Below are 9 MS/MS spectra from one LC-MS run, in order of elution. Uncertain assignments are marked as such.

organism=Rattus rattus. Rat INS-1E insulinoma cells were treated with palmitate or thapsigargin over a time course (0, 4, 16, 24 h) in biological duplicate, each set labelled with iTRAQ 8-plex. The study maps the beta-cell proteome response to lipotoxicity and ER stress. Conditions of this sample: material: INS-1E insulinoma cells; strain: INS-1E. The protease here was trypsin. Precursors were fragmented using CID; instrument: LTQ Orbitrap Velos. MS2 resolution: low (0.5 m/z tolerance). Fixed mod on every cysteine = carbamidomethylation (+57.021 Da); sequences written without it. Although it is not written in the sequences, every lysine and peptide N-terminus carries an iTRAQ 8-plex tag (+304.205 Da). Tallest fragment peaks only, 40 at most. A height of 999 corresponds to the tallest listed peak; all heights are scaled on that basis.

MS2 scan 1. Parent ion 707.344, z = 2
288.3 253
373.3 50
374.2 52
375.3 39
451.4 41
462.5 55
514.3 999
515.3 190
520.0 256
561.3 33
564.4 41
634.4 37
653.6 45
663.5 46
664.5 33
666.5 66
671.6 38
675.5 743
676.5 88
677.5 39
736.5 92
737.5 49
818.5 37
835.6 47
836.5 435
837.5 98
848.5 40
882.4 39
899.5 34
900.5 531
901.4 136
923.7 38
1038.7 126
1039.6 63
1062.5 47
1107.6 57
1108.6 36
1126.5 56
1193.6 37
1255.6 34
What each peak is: no ion series assigned
Top hit: unassigned

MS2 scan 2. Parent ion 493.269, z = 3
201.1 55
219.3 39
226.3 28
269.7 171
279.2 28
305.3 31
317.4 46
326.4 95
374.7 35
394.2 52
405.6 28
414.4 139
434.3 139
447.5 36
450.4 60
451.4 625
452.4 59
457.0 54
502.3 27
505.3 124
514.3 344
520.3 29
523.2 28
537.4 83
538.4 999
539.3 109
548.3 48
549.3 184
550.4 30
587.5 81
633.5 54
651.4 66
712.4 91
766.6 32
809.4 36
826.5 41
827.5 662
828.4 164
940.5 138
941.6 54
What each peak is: no ion series assigned
Top hit: none found

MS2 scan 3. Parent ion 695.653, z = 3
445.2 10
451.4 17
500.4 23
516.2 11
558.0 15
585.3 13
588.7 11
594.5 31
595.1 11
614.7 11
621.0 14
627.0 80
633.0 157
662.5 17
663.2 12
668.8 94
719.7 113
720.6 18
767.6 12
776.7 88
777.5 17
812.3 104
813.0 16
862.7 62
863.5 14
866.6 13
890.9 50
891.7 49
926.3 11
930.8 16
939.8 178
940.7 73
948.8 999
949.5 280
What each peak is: no ion series assigned
Top hit: unassigned

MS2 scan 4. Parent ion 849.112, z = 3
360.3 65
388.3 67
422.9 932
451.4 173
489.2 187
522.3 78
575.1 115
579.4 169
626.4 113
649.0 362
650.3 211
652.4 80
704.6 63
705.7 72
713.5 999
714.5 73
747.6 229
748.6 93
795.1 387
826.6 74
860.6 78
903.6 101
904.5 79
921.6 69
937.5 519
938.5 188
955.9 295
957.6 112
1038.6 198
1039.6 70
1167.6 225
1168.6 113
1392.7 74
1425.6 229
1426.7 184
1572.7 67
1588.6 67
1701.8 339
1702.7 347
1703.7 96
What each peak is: no ion series assigned
Top hit: unknown

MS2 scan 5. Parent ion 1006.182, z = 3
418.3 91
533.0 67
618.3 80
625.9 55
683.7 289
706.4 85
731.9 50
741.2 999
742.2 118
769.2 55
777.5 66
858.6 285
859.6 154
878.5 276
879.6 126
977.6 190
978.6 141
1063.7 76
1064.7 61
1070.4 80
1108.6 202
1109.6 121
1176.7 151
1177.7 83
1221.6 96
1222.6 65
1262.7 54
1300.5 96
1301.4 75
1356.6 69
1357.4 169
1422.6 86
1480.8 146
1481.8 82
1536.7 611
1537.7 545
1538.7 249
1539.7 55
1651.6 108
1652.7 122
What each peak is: no ion series assigned
Top hit: unassigned

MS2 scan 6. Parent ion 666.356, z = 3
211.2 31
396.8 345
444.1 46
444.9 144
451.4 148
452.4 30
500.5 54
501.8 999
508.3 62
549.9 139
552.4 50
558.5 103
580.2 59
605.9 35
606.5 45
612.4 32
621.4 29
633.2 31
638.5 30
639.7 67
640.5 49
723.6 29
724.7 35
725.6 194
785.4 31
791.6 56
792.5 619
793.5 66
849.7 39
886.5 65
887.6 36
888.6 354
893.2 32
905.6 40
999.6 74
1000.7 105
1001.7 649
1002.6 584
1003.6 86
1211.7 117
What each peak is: no ion series assigned
Top hit: none found

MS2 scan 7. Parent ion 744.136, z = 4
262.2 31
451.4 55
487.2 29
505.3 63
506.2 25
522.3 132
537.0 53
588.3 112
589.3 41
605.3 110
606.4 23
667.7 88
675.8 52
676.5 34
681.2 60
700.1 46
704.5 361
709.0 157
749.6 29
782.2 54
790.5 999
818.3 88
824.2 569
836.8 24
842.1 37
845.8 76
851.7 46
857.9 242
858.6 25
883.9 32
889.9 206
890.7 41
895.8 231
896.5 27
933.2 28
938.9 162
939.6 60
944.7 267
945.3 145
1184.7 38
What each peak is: no ion series assigned
Top hit: unknown

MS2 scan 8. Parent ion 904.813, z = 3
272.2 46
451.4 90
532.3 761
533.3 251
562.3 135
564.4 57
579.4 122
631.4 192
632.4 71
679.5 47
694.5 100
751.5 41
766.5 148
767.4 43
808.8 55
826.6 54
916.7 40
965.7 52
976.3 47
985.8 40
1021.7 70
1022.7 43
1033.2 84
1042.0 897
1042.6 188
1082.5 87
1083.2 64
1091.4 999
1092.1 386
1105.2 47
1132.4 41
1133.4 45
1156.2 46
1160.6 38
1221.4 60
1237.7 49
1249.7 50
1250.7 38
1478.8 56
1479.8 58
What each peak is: no ion series assigned
Top hit: none found

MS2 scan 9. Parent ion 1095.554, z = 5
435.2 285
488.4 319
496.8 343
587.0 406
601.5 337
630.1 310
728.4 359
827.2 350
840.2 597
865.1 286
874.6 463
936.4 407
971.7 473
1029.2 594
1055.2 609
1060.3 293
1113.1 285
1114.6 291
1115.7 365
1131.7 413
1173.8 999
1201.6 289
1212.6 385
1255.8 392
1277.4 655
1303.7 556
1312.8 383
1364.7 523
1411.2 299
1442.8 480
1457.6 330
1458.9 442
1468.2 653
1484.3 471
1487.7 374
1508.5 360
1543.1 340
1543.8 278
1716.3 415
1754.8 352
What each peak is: no ion series assigned
Top hit: none found